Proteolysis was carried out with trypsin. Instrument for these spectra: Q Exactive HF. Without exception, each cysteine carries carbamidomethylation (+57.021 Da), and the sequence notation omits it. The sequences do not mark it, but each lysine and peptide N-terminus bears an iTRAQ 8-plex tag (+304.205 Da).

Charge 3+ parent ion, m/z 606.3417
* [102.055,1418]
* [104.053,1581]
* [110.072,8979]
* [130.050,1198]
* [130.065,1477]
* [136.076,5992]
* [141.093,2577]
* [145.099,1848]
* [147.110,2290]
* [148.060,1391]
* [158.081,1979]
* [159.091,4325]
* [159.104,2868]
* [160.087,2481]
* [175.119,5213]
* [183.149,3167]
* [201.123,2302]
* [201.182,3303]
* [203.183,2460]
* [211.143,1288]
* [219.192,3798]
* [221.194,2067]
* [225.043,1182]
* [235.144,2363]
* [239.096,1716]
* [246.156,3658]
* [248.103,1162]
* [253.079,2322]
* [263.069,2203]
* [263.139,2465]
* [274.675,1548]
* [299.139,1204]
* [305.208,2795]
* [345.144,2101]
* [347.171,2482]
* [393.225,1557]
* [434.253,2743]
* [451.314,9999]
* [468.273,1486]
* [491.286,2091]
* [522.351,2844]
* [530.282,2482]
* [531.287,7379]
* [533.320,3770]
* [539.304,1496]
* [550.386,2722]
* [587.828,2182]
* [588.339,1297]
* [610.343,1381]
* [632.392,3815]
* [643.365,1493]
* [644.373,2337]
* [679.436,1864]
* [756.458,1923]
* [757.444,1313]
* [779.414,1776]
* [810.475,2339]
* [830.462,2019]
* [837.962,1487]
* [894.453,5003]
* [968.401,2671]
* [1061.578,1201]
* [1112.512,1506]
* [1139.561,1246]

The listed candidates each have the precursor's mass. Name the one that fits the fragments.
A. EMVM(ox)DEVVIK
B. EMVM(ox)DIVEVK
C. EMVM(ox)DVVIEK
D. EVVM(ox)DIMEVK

D, i.e. EVVM(ox)DIMEVK.

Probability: 0.99
Annotated peaks: imm. E 102.06, imm. M 104.05, b1+ 434.25, y1+ 451.31, b2+ 533.32, y2+ 550.39, b3+ 632.39, y3+ 679.44, b4+ 779.41, y4+ 810.48, b5+ 894.45